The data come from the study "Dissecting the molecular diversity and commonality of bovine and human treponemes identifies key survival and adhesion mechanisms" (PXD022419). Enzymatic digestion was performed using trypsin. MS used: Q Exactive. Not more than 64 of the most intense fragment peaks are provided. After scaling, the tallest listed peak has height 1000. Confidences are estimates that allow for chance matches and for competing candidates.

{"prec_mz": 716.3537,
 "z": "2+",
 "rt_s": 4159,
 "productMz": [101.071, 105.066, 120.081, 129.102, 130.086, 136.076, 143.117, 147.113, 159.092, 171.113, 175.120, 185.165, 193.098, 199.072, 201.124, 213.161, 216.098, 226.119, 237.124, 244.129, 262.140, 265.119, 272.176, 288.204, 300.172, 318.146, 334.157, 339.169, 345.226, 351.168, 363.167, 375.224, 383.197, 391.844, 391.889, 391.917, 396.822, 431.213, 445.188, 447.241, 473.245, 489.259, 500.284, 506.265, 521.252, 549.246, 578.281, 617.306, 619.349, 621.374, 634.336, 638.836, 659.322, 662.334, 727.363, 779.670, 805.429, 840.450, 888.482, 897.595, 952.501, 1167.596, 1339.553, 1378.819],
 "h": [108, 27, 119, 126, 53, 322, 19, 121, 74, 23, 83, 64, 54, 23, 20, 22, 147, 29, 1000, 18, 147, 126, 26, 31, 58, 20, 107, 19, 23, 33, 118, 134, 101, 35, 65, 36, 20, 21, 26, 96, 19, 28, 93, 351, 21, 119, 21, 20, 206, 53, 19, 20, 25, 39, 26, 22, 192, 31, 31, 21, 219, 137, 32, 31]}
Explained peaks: 147.113 = y1, 262.140 = y2, 375.224 = y3, 506.265 = y4, 619.349 = y5, 805.429 = y6, 952.501 = y7, 1167.596 = y9, 265.119 = b2, 129.102 = y1-H2O, 130.086 = y1-NH3, 244.129 = y2-H2O, 237.124 = a2, 216.098 = internal SQ, 272.176 = internal WI-CO, 300.172 = internal WI, 334.157 = internal FW, 363.167 = internal SQF, 431.213 = internal WIM, 447.241 = internal FWI, 473.245 = internal IMLD, 549.246 = internal SQFW, 578.281 = internal FWIM, 101.071 = imm(Q), 120.081 = imm(F), 136.076 = imm(Y), 159.092 = imm(W)
Plausible peptides: {"TYSQFWIMLDK": "almost certain, 99%"}
Modified residues: none | Matched intensity: 77% | Bonds covered: 8 of 10 | Protein match: YGGT family protein (FUT82_07305, A0A0B7GP84) | Position in protein: 131-141